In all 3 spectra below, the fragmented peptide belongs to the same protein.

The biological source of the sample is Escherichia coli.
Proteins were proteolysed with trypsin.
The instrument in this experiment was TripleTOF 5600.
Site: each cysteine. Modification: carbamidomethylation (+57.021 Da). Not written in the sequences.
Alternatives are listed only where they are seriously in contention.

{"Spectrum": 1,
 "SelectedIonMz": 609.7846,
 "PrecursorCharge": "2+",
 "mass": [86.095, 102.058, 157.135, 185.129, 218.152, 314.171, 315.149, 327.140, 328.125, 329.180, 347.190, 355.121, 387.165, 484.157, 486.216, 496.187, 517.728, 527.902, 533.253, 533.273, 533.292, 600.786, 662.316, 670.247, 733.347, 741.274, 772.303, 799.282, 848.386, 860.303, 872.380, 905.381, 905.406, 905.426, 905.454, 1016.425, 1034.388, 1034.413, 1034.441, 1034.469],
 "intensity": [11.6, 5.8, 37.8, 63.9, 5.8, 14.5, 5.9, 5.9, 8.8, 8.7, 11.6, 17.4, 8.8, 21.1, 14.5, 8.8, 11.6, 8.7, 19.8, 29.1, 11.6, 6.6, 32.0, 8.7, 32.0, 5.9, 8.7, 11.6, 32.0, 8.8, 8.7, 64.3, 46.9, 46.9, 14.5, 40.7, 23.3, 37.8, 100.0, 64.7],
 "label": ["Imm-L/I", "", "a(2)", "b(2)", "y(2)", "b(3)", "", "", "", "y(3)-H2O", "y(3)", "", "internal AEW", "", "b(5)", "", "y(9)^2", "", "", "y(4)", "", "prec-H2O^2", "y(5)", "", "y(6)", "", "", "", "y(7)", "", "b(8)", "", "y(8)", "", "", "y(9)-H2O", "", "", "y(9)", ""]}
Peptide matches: {"ALEGDAEWEAK": "secure"}

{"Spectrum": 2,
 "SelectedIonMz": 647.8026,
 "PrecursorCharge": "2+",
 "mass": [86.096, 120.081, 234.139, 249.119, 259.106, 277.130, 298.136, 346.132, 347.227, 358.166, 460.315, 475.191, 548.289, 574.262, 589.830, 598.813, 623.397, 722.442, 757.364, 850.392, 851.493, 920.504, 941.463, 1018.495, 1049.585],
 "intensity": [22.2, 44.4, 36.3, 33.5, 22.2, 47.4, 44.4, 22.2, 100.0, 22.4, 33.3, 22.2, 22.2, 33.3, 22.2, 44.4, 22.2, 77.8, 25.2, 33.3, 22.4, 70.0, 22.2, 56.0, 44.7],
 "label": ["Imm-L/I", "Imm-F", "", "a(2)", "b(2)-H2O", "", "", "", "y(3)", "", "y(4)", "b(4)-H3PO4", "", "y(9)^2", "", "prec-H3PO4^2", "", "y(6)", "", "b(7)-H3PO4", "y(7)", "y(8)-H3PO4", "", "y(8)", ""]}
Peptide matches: {"FES(+79.97)EVYILSK": "secure"}

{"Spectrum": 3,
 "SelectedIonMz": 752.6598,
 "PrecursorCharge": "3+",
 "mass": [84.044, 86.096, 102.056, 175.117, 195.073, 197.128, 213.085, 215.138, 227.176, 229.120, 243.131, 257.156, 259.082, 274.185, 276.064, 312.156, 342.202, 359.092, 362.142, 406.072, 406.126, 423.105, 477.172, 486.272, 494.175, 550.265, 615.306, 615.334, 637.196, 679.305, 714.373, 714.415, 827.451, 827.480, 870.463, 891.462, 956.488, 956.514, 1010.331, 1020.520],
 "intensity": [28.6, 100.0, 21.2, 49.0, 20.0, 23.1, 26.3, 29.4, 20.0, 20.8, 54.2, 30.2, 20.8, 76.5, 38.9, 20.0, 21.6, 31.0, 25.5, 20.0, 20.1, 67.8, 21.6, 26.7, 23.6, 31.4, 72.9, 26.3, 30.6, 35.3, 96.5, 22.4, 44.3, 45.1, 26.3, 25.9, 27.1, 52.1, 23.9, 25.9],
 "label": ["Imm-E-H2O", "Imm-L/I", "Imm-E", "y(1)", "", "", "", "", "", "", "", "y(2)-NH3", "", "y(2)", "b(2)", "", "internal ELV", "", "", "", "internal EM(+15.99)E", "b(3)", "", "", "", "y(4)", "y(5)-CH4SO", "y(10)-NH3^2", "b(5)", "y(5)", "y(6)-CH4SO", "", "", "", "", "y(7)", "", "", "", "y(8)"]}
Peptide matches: {"CDM(+15.99)VDDEELLELVEM(+15.99)EVR": "secure"}

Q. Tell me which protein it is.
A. Elongation factor Tu (tufA, P0A6N3).

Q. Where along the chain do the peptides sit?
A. CDMVDDEELLELVEMEVR (138-155), ALEGDAEWEAK (178-188), FESEVYILSK (305-314).

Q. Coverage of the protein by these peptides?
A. Residues covered: 39; residues in the protein: 394; coverage: 10%.